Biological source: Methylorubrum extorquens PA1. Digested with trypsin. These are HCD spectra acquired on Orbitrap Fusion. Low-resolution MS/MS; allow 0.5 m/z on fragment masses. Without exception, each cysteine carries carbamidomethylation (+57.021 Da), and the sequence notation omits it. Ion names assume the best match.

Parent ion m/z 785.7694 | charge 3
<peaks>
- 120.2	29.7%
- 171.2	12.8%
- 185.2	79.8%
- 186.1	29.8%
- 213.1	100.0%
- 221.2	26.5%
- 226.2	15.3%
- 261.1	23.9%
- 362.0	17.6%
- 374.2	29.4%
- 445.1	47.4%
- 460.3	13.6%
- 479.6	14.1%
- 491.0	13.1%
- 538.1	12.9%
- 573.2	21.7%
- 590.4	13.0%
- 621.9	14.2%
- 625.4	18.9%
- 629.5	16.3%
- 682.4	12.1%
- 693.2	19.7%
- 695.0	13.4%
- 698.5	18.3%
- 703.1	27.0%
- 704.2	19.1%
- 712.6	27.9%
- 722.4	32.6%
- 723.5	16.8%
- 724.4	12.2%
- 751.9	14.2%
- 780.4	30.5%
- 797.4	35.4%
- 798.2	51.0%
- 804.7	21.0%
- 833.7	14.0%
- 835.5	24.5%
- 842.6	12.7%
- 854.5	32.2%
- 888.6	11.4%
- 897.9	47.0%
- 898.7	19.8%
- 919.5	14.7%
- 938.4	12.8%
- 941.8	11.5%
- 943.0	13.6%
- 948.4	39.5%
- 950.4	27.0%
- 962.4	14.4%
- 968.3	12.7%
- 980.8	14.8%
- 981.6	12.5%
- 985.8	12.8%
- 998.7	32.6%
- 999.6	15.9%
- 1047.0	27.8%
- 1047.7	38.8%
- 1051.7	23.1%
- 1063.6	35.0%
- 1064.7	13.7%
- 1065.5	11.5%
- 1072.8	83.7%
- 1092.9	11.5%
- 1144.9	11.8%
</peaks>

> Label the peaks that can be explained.
185.2 a2; 213.1 b2; 261.1 y2; 374.2 y3; 445.1 y4; 491.0 y9^2; 590.4 y11^2; 629.5 y6; 712.6 y13^2; 797.4 y15^2; 888.6 y17-H2O^2; 897.9 y17^2; 948.4 y18^2; 998.7 y19^2; 1051.7 y10

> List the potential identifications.
LVFTTSLGIEDQALTHALALNK
How sure: very strong